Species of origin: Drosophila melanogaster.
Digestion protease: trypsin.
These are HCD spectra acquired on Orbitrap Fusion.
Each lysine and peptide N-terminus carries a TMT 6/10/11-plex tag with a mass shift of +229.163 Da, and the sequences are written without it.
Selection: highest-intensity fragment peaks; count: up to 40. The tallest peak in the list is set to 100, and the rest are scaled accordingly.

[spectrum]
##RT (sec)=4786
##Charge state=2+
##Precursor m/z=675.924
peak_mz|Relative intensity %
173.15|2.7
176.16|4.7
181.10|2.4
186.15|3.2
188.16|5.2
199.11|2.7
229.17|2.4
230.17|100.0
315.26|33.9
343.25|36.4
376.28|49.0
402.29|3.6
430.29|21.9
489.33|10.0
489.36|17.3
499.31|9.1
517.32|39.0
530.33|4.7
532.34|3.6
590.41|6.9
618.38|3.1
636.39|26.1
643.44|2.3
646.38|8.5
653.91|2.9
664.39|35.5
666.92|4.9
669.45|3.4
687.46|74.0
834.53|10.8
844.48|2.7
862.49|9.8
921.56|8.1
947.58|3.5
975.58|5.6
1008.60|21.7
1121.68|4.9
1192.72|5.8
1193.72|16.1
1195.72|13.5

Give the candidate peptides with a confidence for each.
{"ISSFPTIK": "99%"}

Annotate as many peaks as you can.
230.17 whole tag, 687.46 y4, 376.28 y1, 517.32 b3, 343.25 b1, 664.39 b4, 315.26 a1, 636.39 a4, 430.29 b2, 1008.60 y7, 489.36 y2, 834.53 y5, 489.33 a3, 862.49 b6, 499.31 b3-H2O, 646.38 b4-H2O, 921.56 y6, 590.41 y3, 975.58 b7, 666.92 precursor-H2O 2+, 402.29 a2, 947.58 a7, 669.45 y4-H2O, 844.48 b6-H2O, 199.11 internal-PT, 181.10 internal-PT-H2O

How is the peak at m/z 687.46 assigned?
Identity of m/z 687.46: y4 - the last 4 residues (PTIK), charge 1+.